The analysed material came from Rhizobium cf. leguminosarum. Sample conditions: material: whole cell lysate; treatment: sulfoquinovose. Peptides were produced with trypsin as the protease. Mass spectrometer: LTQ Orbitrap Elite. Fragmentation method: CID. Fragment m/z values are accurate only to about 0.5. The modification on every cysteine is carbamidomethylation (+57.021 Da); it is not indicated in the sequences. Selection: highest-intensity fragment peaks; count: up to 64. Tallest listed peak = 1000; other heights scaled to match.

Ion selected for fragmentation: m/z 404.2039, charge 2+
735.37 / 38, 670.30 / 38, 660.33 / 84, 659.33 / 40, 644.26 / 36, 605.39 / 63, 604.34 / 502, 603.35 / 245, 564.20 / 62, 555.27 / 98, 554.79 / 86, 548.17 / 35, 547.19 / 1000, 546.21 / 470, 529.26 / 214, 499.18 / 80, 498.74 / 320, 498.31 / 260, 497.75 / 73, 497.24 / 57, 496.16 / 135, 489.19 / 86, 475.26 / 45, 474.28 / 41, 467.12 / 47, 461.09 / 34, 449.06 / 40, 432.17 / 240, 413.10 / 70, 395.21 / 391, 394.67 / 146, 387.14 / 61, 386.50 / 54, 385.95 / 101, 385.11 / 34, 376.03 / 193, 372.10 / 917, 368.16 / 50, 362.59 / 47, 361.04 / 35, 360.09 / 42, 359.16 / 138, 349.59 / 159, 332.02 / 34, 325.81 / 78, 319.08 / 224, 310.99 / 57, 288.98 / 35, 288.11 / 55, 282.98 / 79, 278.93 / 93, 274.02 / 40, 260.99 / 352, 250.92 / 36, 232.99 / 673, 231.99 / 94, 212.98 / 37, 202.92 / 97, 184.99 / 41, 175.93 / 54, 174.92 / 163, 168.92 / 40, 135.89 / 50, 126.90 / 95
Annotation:
- 174.92: y1
- 231.99: y2
- 232.99: a2
- 260.99: b2
- 274.02: y5++
- 319.08: y3
- 376.03: b3
- 395.21: precursor-H2O++
- 432.17: y4
- 461.09: a4
- 489.19: b4
- 529.26: y5-H2O
- 547.19: y5
- 660.33: y6
Proposed peptides:
1) M[+15.9949]LDLSGR	98%
Backbone bonds with an ion: 6 of 6
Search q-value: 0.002